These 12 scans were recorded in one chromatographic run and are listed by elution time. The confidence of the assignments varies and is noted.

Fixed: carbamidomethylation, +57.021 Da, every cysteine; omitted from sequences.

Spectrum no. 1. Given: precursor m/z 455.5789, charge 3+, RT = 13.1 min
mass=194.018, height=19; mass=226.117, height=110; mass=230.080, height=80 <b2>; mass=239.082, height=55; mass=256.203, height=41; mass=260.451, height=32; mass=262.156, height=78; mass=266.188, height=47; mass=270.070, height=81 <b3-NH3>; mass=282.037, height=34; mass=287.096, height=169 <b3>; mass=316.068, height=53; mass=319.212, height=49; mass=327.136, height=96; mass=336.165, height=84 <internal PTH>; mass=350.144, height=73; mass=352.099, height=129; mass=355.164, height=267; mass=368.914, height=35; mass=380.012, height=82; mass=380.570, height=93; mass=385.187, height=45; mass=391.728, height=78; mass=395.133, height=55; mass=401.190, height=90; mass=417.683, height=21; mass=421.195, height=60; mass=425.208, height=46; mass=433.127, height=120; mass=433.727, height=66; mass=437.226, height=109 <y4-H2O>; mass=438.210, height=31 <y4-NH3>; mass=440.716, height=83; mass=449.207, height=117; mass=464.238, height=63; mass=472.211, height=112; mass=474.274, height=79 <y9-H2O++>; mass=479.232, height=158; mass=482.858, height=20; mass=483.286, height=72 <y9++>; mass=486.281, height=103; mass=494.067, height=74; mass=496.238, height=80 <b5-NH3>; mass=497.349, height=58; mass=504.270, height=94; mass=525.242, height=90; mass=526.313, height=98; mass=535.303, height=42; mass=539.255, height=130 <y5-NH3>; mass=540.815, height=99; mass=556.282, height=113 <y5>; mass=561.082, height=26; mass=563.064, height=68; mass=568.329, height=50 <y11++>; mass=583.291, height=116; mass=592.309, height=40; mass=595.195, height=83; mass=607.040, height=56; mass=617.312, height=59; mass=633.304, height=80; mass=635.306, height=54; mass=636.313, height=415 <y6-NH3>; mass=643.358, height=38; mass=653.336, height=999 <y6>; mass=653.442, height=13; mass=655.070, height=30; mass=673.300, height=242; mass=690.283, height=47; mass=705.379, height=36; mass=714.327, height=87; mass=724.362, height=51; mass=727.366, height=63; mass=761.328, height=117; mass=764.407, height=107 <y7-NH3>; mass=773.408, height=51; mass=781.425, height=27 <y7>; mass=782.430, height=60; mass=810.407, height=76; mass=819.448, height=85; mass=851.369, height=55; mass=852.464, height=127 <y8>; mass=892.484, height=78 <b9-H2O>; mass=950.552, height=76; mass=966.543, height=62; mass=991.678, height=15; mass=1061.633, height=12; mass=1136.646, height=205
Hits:
1) DNGLLAKPTHGNK, probability 99%

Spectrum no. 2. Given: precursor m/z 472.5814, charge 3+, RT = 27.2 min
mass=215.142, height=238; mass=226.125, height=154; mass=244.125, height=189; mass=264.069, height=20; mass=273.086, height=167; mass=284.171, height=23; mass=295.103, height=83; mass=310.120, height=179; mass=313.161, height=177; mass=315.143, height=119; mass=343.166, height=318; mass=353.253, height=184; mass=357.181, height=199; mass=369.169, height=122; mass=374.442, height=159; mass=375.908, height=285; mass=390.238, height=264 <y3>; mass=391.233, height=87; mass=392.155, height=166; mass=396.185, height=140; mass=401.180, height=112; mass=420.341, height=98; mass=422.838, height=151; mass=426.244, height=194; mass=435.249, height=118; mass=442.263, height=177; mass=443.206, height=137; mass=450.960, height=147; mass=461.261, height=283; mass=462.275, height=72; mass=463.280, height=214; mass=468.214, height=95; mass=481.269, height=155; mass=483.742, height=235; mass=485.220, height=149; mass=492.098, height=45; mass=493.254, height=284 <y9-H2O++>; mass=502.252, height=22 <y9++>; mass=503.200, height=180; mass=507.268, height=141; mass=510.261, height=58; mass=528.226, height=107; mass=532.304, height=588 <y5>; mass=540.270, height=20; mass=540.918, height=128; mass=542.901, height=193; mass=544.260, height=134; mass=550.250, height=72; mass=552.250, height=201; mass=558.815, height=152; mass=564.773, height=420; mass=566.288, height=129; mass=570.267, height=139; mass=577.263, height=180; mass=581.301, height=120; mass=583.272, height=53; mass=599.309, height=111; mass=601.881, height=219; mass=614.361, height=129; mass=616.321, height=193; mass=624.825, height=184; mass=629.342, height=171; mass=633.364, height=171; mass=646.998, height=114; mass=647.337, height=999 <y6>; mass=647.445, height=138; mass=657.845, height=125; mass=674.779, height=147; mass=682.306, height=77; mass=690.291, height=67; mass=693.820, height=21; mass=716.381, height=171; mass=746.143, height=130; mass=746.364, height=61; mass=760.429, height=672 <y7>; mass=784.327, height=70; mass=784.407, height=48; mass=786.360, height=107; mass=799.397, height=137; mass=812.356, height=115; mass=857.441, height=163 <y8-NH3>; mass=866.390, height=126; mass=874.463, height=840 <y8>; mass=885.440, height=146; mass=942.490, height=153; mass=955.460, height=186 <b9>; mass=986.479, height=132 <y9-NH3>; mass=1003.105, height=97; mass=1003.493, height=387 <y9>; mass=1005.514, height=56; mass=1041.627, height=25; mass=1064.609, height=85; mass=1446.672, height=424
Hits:
1) GIELENIDAADKK, probability 99%

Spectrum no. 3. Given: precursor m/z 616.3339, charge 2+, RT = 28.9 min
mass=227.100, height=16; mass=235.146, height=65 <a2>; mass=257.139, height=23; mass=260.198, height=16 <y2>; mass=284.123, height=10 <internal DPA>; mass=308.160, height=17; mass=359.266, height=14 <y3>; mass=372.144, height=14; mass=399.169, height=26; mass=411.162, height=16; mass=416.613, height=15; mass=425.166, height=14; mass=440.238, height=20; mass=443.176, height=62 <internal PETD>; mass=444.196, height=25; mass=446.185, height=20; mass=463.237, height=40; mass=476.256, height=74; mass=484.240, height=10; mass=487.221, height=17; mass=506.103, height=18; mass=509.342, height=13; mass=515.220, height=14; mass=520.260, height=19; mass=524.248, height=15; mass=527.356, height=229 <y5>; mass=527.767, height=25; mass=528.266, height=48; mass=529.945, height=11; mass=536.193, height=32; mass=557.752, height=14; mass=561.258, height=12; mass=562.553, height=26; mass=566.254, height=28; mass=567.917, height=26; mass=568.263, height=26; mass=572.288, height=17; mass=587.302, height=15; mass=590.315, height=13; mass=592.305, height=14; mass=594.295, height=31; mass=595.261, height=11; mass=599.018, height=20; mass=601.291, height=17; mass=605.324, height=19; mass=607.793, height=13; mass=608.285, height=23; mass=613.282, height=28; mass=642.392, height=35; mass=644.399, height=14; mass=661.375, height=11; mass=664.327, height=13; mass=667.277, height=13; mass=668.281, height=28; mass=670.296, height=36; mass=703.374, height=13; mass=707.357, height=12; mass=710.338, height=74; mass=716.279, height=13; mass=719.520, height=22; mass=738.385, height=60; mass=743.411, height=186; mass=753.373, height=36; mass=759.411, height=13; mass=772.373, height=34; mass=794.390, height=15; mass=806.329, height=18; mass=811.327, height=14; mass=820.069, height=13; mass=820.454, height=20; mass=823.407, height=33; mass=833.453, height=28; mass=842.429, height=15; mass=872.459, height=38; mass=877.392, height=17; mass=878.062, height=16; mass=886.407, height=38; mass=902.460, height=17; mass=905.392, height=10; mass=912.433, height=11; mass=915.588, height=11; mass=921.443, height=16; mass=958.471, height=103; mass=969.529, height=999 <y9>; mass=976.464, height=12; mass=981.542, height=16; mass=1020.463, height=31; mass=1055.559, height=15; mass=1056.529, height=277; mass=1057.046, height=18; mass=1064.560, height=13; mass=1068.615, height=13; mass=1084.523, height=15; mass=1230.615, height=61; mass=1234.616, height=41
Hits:
1) YVPETDPAVLK, probability 99%

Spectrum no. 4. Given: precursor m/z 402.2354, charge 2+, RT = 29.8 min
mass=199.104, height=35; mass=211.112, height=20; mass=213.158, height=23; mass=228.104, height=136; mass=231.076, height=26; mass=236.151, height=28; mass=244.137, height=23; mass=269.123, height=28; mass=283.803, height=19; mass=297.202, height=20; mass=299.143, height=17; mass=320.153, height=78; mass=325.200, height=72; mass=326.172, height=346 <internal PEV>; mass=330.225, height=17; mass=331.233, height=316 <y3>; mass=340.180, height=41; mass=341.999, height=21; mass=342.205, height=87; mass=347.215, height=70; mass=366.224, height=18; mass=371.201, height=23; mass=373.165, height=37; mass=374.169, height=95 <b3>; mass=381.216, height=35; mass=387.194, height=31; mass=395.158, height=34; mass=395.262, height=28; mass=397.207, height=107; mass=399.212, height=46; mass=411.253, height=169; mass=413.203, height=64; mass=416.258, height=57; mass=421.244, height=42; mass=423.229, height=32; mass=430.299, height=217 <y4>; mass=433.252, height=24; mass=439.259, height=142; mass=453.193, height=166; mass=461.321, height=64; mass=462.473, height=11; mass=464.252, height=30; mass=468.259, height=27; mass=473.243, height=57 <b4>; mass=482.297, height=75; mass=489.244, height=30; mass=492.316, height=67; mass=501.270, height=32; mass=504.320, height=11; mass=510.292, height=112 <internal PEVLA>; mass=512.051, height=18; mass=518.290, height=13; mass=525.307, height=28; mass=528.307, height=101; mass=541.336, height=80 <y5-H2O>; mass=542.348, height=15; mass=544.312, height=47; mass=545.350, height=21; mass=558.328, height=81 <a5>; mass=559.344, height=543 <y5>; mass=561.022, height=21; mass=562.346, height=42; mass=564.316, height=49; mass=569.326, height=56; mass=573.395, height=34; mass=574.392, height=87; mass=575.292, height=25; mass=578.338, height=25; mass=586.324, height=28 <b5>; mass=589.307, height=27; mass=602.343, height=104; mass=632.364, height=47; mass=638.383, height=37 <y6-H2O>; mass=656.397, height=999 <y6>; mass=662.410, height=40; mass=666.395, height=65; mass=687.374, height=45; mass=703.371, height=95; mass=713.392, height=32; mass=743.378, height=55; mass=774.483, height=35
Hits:
1) FPEVLAK, probability 95%

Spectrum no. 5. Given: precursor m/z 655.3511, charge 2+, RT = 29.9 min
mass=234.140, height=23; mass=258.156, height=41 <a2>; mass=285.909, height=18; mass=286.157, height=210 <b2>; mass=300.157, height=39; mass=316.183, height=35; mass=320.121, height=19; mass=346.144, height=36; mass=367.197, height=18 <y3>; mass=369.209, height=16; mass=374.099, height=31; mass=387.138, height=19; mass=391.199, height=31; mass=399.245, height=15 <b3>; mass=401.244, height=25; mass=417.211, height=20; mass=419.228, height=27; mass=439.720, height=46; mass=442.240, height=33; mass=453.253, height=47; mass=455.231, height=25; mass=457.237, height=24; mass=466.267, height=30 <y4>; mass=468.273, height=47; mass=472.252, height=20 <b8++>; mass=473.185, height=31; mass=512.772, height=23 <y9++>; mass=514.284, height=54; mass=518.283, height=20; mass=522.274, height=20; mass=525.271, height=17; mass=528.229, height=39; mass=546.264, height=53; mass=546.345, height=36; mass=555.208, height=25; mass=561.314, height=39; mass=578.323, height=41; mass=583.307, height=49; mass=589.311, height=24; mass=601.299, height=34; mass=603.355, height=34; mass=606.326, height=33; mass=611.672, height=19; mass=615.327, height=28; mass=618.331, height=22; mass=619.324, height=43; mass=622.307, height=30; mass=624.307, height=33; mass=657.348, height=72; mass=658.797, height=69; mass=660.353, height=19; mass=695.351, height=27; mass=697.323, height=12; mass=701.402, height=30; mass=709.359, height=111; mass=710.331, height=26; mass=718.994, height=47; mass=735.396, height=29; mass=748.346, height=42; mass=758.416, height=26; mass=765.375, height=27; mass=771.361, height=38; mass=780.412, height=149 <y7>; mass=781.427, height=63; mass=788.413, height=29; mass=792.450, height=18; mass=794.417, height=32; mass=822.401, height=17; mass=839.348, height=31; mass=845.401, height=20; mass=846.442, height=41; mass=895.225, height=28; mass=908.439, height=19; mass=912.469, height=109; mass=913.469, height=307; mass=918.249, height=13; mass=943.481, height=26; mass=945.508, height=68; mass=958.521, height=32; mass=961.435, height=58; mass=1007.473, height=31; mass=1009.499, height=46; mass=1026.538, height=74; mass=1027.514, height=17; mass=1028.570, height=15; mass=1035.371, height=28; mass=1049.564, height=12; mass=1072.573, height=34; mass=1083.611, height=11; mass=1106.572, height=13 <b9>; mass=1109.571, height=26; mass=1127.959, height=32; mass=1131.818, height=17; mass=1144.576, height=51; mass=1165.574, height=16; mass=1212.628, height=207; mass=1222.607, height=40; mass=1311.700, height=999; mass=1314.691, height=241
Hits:
1) VWIMKGEVYGK, probability 90%

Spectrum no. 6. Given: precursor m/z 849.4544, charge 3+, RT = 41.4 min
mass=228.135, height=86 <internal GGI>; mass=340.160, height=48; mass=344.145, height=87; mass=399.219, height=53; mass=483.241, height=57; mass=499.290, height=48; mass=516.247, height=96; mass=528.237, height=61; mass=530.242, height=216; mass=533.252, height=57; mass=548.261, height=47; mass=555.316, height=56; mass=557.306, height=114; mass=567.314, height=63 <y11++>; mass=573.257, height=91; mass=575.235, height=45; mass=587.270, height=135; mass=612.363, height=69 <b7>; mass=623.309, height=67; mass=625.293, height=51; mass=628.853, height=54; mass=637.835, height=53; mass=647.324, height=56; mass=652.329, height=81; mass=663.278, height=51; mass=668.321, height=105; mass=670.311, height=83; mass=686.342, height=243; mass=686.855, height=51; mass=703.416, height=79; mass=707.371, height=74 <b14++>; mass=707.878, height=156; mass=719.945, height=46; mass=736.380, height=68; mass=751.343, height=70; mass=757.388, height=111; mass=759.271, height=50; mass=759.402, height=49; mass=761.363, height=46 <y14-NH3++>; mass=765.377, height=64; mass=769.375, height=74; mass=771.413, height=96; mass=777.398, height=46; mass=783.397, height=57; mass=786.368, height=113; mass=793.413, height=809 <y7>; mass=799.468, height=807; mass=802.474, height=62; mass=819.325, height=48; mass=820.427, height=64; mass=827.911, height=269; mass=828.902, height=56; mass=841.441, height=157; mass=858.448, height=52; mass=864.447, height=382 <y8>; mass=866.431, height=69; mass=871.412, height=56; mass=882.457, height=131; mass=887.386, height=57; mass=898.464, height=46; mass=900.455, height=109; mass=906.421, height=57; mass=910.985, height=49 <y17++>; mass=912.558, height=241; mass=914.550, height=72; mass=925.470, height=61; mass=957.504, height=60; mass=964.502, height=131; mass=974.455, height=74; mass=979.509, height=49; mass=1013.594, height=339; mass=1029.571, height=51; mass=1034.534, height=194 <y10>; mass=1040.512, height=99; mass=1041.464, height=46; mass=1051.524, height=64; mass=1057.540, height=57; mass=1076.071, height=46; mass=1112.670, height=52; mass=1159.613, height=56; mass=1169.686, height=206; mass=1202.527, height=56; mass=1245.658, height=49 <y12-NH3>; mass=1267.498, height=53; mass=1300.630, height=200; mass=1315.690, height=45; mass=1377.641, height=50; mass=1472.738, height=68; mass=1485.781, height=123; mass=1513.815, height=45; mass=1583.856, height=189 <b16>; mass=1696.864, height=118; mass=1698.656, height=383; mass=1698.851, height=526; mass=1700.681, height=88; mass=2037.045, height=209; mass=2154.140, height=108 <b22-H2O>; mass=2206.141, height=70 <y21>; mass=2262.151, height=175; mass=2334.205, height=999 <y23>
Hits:
1) VIAGGITNPKGEFEVAVAPGTYDIK, probability 90%
Probable second peptide in the scan: VLDDSGVTIPGANVTLK/2 at m/z 849.96, with b5 530.242, b6 587.270, y8 799.468, y9 912.558, y10 1013.594, y11 1112.670, y12 1169.686

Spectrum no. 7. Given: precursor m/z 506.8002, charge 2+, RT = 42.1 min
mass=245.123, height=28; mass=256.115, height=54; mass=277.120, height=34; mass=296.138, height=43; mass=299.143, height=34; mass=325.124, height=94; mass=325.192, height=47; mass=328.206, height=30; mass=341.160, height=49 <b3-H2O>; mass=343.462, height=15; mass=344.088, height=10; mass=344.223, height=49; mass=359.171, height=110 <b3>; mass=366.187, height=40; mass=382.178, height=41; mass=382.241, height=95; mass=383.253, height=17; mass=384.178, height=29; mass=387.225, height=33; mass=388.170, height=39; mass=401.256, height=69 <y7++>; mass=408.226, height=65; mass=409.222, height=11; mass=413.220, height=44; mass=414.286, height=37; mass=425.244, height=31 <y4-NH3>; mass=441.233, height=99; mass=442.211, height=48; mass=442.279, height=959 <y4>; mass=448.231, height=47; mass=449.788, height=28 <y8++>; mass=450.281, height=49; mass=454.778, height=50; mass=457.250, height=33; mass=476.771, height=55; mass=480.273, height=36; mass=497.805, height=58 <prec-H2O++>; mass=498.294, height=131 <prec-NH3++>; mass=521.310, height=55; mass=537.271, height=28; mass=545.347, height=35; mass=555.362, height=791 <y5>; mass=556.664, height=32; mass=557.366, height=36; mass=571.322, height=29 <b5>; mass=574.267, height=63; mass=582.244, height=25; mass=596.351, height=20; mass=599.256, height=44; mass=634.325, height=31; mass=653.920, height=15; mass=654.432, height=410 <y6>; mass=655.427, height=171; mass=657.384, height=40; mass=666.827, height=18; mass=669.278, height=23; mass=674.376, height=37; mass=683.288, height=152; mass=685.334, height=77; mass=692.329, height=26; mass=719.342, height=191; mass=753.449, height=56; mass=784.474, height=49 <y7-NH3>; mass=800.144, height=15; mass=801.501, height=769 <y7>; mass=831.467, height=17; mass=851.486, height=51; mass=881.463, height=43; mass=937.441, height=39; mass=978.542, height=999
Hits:
1) NPFVIPGIR, probability 99%

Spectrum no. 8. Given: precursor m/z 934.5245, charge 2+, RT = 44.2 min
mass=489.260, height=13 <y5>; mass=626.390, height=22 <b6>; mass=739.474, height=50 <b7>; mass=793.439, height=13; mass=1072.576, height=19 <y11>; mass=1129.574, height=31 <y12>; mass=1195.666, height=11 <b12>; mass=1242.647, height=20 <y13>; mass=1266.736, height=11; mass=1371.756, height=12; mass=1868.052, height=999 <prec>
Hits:
1) IGLVDKIGGLNDAIAEAAK, probability 90%

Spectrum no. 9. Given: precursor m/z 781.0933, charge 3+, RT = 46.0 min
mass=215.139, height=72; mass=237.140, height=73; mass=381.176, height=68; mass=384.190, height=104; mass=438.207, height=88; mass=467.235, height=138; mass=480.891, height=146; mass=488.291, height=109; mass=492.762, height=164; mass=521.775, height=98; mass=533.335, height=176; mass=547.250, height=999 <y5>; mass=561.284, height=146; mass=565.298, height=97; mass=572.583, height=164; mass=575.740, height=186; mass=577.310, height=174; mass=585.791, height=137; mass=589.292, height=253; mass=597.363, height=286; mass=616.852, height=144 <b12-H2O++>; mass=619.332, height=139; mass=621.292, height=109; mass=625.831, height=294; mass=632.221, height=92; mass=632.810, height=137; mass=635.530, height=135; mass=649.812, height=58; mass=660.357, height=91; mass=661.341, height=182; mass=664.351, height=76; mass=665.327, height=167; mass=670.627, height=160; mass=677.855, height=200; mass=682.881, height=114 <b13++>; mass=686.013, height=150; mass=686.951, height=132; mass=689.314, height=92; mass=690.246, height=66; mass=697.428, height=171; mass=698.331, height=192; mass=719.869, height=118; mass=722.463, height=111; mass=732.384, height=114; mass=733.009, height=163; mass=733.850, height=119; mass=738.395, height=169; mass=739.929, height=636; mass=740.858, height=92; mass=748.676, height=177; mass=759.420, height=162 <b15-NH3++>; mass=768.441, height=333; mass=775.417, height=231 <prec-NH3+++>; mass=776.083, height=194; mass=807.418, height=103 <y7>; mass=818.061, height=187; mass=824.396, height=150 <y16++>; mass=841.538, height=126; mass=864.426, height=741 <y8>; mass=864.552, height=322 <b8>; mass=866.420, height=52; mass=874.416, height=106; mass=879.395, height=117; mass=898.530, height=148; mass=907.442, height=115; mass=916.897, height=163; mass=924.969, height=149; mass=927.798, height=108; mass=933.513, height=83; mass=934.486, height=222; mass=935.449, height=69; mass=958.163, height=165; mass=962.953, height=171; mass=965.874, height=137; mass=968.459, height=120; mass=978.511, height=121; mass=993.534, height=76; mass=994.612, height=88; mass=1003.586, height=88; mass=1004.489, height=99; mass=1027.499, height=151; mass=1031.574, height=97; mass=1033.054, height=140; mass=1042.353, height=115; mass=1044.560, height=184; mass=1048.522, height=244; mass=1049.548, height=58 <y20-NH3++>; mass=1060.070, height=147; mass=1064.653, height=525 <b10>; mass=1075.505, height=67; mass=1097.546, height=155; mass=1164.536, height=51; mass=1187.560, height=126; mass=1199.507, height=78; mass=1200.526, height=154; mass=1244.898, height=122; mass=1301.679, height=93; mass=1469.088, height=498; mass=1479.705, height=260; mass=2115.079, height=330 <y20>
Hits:
1) IILTRPAVEAGENLGFLPGDMK, probability 90%

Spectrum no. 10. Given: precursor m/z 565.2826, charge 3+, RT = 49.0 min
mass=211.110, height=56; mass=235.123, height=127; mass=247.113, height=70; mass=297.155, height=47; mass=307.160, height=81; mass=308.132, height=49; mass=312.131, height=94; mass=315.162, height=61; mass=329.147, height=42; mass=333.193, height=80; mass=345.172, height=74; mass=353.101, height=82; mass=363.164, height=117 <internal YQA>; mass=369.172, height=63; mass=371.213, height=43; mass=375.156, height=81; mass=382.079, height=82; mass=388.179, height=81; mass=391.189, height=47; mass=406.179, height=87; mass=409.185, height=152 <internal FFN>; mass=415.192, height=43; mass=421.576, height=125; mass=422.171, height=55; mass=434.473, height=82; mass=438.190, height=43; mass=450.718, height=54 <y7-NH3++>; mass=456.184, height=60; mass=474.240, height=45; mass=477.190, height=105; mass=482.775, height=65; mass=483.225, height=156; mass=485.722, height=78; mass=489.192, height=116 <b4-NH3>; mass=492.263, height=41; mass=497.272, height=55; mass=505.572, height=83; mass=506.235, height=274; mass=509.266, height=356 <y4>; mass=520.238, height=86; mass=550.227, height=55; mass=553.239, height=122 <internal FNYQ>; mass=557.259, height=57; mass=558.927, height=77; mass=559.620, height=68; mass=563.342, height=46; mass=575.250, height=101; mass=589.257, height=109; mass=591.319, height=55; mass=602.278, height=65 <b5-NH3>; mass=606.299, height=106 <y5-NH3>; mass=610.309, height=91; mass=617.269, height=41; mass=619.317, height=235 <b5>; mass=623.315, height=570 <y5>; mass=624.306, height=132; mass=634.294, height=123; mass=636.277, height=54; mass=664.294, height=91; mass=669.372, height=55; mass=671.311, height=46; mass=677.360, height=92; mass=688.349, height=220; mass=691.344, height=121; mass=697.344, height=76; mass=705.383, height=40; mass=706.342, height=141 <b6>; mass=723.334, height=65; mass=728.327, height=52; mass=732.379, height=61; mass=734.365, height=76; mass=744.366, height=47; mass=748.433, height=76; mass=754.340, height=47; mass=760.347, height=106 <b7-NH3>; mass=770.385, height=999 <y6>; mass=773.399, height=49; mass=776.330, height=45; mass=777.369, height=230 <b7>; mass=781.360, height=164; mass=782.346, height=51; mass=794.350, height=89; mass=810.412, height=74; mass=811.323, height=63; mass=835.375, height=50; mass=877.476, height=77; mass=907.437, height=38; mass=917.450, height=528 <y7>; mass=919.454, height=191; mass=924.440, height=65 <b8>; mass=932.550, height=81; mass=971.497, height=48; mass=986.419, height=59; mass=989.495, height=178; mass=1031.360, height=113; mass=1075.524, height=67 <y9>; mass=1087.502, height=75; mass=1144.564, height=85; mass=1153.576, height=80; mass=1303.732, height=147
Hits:
1) YIDNLSAFFNYQAK, probability 90%

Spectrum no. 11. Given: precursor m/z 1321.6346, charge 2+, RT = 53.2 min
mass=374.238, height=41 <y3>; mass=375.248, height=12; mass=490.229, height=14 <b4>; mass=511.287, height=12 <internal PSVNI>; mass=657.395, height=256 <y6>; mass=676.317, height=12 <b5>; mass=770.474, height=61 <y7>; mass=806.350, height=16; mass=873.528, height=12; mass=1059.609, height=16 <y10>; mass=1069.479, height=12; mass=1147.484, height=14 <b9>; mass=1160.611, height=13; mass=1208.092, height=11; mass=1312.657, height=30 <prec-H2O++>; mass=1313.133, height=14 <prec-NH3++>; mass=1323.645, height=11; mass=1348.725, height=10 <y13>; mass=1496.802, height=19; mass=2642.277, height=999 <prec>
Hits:
1) DLFNWENNNFSTTSTTLPSVNIK, probability 90%

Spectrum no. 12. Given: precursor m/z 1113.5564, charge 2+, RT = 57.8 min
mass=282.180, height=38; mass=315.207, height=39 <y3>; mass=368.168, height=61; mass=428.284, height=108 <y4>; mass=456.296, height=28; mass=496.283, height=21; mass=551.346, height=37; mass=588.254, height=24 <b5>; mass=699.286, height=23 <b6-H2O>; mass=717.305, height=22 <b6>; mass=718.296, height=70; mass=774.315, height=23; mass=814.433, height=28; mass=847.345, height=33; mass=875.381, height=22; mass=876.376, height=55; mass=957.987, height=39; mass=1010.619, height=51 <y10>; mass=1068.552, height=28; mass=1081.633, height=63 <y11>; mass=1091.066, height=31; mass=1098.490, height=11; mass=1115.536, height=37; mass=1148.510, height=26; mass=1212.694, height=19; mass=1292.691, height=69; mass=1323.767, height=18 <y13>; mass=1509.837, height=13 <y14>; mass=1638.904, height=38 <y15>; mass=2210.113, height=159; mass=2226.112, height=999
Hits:
1) YGGYFEWLEANGNIALLPAK, probability 45%
2) YGGYFEWLEANGNLALLPAK, probability 45%
These differ only by I and L, which have the same mass.

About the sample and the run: In terms of species, the sample is from Flavobacterium johnsoniae. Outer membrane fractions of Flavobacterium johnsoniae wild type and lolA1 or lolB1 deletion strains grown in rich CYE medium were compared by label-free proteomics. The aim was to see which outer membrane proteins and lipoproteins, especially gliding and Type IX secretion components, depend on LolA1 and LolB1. The proteins were cleaved with trypsin. Analysis was carried out on timsTOF Pro.